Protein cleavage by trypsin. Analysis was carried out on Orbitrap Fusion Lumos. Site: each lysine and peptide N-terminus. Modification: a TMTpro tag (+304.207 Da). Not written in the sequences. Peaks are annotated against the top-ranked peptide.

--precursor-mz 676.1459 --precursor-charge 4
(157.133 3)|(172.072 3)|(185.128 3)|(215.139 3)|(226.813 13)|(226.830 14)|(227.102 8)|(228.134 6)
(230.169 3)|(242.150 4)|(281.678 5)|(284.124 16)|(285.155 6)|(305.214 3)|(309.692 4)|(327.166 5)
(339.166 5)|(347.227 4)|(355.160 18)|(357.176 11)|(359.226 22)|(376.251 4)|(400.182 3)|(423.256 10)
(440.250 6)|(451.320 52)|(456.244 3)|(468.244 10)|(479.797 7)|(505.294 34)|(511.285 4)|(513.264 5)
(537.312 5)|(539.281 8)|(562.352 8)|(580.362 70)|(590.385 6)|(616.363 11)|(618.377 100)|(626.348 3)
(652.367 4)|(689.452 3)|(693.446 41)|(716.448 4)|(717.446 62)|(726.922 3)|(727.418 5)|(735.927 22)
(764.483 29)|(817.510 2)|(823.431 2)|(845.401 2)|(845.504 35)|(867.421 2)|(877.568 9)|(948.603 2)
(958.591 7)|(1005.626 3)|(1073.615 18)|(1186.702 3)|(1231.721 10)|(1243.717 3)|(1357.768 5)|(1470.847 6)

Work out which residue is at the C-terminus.
Residue: lysine (K).

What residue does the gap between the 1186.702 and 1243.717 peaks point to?
A gap of 57.015 fits glycine (G), residue mass 57.021.

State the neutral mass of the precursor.
In daltons, 2700.554, from (m/z − 1.00728) × 4.

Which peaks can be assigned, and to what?
451.320	y1
580.362	y2
693.446	y3
347.227	y3 2+
764.483	y4
877.568	y5
948.603	y6
1005.626	y7
1231.721	y9
616.363	y9 2+
376.251	b1
505.294	b2
618.377	b3
717.446	b4
845.504	b5
958.591	b6
1073.615	b7
1186.702	b8
1243.717	b9
1357.768	b10
1470.847	b11
562.352	y2-H2O
281.678	y2-H2O 2+
590.385	a3
689.452	a4
817.510	a5
157.133	internal-AL-CO
172.072	internal-GN
185.128	internal-AL
227.102	internal-PE
228.134	internal-VQ
242.150	internal-QL
284.124	internal-PEG
285.155	internal-LGN
355.160	internal-PEGA
357.176	internal-QLD
400.182	internal-DLGN
456.244	internal-VQLD
468.244	internal-PEGAL
539.281	internal-PEGALA
305.214	tag ion

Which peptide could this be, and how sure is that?
AEIVQLDLGNLPEGALALEK
P(correct): 0.99

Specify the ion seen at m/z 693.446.
The annotation at m/z 693.446 is y3, which stands for the last 3 residues (LEK), charge 1+.

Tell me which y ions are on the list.
y1, y2, y3, y4, y5, y6, y7 and y9.

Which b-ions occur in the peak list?
b1, b2, b3, b4, b5, b6, b7, b8, b9, b10 and b11.